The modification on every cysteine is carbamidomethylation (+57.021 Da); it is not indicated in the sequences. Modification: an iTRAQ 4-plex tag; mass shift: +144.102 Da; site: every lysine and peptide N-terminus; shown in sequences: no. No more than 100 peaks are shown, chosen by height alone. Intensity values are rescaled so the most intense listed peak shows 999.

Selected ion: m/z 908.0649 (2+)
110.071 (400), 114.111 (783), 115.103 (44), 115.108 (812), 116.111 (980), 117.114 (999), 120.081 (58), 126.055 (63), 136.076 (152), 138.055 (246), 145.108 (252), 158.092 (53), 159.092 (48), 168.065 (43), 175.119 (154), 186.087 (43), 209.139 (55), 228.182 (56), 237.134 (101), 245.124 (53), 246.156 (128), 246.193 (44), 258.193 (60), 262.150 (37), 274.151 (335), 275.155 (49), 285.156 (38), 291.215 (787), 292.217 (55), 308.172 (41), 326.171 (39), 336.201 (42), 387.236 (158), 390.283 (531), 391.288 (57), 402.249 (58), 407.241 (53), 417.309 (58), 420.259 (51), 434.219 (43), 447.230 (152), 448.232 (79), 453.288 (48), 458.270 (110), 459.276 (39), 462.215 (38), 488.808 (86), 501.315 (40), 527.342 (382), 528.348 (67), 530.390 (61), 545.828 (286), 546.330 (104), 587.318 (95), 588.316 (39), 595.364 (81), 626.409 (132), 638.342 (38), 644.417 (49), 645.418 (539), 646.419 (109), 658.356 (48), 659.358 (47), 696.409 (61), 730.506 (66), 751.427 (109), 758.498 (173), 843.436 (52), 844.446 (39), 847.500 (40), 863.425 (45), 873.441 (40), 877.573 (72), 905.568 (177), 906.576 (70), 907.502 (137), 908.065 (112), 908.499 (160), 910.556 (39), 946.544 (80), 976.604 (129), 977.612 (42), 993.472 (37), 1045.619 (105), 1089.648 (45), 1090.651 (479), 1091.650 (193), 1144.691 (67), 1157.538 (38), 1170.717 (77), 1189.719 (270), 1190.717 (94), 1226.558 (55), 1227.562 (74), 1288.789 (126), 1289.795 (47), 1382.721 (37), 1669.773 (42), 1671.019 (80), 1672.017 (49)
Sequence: KLDLFANVVHVK
Estimated probability: 0.99
Mods: only the fixed ones
Chemical formula: C77[13C]9H143N20[15N]3O19
Calculated mass: 1814.1144 Da
Precursor error: +0.5 ppm
Share of listed intensity explained: 71%
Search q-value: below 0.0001
From protein: Isocitrate dehydrogenase [NAD] subunit, mitochondrial (Idh3b, Q91VA7)
Protein positions: 134-145
Precursor neutral mass: 1814.115 Da
Residues whose order the peaks leave open: none
Labelled peaks: 110.07 = immonium H | 114.11 = tag reporter | 115.10 = tag reporter | 115.11 = tag reporter | 116.11 = tag reporter | 117.11 = tag reporter | 120.08 = immonium F | 145.11 = tag ion | 158.09 = internal AN-CO | 186.09 = internal AN | 209.14 = internal VH-CO | 237.13 = internal VH | 285.16 = internal ANV | 291.22 = y1+ | 292.22 = y1+ isotope | 336.20 = internal VVH | 390.28 = y2+ | 391.29 = y2+ isotope | 417.31 = b1+ | 420.26 = y6++ | 488.81 = b6++ | 527.34 = y3+ | 528.35 = y3+ isotope | 530.39 = b2+ | 545.83 = b7++ | 546.33 = b7++ isotope | 595.36 = b8++ | 626.41 = y4+ | 645.42 = b3+ | 646.42 = b3+ isotope | 730.51 = a4+ | 758.50 = b4+ | 877.57 = a5+ | 905.57 = b5+ | 906.58 = b5+ isotope | 908.07 = p++ | 910.56 = y7+ | 976.60 = b6+ | 977.61 = b6+ isotope | 1090.65 = b7+ | 1091.65 = b7+ isotope | 1170.72 = y9+ | 1189.72 = b8+ | 1190.72 = b8+ isotope | 1288.79 = b9+ | 1289.80 = b9+ isotope

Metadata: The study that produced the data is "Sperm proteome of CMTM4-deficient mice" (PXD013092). Material from Mus musculus was analysed. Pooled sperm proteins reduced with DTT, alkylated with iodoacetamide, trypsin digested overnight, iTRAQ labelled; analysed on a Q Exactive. Conditions of this sample: material: sperm; itraq mix: Cmtm4 knockout and wild type. Digested with trypsin. Which instrument? Q Exactive.